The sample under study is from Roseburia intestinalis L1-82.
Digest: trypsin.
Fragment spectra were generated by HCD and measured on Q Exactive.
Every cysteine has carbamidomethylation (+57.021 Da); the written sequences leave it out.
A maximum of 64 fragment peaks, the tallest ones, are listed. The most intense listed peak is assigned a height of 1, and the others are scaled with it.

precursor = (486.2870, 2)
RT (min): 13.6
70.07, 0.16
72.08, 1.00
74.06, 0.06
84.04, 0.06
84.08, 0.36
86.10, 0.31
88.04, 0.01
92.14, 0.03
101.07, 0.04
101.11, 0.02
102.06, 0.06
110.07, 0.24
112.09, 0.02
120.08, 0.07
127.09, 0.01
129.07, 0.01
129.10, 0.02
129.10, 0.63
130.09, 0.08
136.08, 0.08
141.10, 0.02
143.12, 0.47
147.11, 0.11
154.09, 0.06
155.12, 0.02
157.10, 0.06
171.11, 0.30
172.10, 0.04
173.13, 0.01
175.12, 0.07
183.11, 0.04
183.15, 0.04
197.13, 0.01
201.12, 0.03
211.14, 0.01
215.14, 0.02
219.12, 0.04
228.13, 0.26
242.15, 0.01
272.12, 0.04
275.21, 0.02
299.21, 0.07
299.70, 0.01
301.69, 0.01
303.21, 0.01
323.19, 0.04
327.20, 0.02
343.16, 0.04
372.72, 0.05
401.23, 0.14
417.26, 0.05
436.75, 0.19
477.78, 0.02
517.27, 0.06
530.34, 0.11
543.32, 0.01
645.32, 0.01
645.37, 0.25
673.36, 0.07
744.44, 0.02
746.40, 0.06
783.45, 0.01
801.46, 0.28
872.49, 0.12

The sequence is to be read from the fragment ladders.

The neutral mass of the precursor (m/z 486.2870, 2+) is 970.559 Da.

y series, C-terminal residue first, counted from water plus a proton (19.018):
y1 147.11: +128.09 = K
y2 303.21: +156.10 = R
y3 417.26: +114.05 = N
y4 530.34: +113.08 = L/I
y5 645.37: +115.03 = D
y6 744.44: +99.07 = V
y7 801.46: +57.02 = G
y8 872.49: +71.03 = A
MH+ minus the last y ion: 99.08 = V

b-ion ladder, read starting at the N-terminus, from a single proton (1.007):
b2 171.11: +170.10 = possibly A + V, or G + L/I (order not shown)
b3 228.13: +57.02 = G
b4 327.20: +99.07 = V

Sequence matched: VAGVDINRK (theoretical mass 970.556 Da). The ladders do not distinguish L from I.

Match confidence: very strong, 99%
Fragment assignments: 72.08: Imm-V; 129.10: y(1)-H2O; 143.12: a(2); 84.08: Imm-K-NH3; 86.10: Imm-L/I; 171.11: b(2); 801.46: y(7); 228.13: b(3); 645.37: y(5); 436.75: y(8)²⁺; 401.23: y(7)²⁺; 872.49: y(8); 147.11: y(1); 530.34: y(4); 130.09: y(1)-NH3; 299.21: a(4); 157.10: internal GV; 372.72: y(6)²⁺; 417.26: y(3); 101.07: internal AG-CO; 323.19: y(5)²⁺; 272.12: internal GVD; 343.16: internal DIN; 101.11: Imm-K; 327.20: b(4); 744.44: y(6); 112.09: Imm-R-NH3; 129.07: internal AG; 783.45: y(7)-H2O; 88.04: Imm-D; 303.21: y(2)